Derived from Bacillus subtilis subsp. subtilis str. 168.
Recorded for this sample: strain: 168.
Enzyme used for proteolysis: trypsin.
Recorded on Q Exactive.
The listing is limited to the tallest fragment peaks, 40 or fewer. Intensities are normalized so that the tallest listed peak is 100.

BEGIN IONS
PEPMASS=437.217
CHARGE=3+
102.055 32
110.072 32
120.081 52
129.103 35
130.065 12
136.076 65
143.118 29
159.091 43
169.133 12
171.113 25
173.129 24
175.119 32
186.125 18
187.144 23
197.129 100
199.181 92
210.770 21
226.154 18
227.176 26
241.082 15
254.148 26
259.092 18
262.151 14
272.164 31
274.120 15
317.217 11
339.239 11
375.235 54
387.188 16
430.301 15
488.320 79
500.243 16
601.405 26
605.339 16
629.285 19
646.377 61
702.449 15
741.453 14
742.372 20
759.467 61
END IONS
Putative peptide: IYGSFIEHMGR [good, 90%]
Calculated monoisotopic mass: 1308.6285 Da; Explained intensity: 22%; Backbone bonds with an ion: 4 of 10; Protein's organism: Bacillus subtilis; Measured neutral mass: 1308.629 Da
Matched peaks: 102.055 = E immonium | 110.072 = H immonium | 120.081 = F immonium | 136.076 = Y immonium | 175.119 = y1 | 500.243 = y4 | 629.285 = y5 | 742.372 = y6